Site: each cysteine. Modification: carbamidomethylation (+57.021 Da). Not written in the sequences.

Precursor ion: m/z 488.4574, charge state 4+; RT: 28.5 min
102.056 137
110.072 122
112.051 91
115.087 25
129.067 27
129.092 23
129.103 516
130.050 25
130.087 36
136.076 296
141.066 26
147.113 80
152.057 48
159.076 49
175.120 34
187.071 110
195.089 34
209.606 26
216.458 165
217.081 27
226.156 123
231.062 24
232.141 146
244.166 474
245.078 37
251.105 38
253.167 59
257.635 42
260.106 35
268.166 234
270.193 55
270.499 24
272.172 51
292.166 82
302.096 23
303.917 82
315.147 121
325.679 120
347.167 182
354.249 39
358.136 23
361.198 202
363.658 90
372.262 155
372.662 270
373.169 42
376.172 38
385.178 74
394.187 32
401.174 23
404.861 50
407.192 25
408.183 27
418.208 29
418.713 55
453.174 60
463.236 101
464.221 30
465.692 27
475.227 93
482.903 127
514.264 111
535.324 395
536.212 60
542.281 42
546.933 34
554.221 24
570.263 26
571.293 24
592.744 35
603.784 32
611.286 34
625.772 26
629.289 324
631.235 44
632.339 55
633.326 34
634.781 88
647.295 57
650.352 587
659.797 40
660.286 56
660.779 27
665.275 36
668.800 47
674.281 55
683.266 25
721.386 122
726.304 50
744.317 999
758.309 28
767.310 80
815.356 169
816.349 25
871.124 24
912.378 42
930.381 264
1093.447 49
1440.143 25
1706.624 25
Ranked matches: {"HGEETEEERSYEGAN[+0.9840]GR": "99%"}
Molecular formula: C77H115N25O35
Precursor mass error: +0.9 ppm
Share of listed intensity explained: 17%
Cleavages seen: 12 of 16
Protein: Secretogranin-1 (Chgb, P16014)
Position in protein: 399-415
Protein's organism: Mus musculus
Measured neutral mass: 1949.800 Da
Annotation: Y immonium (136.076) | y3 (347.167) | y2 (232.141) | E immonium (102.056) | H immonium (110.072) | y5 (475.227) | y11++ (634.781) | b13++ (767.310) | b4 (453.174) | b5-H2O (536.212) | b11++ (674.281) | b11-H2O++ (665.275) | b10++ (592.744) | y1 (175.120) | b2 (195.089) | y4 (418.208) | b13-H2O++ (758.309) | y10++ (570.263) | y4++ (209.606) | y11-H2O++ (625.772) | b6 (683.266) | b5 (554.221) | y4-NH3 (401.174)

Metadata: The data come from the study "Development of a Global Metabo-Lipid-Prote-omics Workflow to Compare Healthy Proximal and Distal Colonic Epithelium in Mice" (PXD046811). Sampled organism(s): Mus musculus. Experimental condition: genotype: wild type; health: healthy. The peptides come from proteins digested with trypsin. Spectra from Q Exactive HF-X, fragmentation method HCD.